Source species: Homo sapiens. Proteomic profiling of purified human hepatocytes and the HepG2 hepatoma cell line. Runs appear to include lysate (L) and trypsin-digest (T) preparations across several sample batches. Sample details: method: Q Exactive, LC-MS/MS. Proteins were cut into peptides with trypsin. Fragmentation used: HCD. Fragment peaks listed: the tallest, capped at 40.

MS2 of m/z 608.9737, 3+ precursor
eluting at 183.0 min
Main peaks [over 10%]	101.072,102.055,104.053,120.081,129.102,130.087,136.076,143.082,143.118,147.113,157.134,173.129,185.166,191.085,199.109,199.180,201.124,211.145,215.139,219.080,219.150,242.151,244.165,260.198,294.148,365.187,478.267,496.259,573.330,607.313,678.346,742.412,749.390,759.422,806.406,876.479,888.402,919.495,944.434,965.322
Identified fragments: 147.113 is y1, 294.148 is y2, 365.187 is y3, 478.267 is y4, 607.313 is y5, 678.346 is y6, 749.390 is y7, 806.406 is y8, 919.495 is y9, 219.080 is b2, 129.102 is y1-H2O, 130.087 is y1-NH3, 742.412 is y8-CH4SO, 888.402 is b9-H2O, 191.085 is a2, 143.082 is int. AA, 199.109 is int. PT, 215.139 is int. TI, 242.151 is int. AIG, 102.055 is imm(E), 104.053 is imm(M)
Best match: SMSSPTIMAIGAAELAM(ox)K (prob. 0.99)
Modifications: oxidation on M17
Elemental formula: C76H133N19O26S3
Theoretical neutral mass: 1823.8831 Da
Backbone bonds with an ion: 10 of 17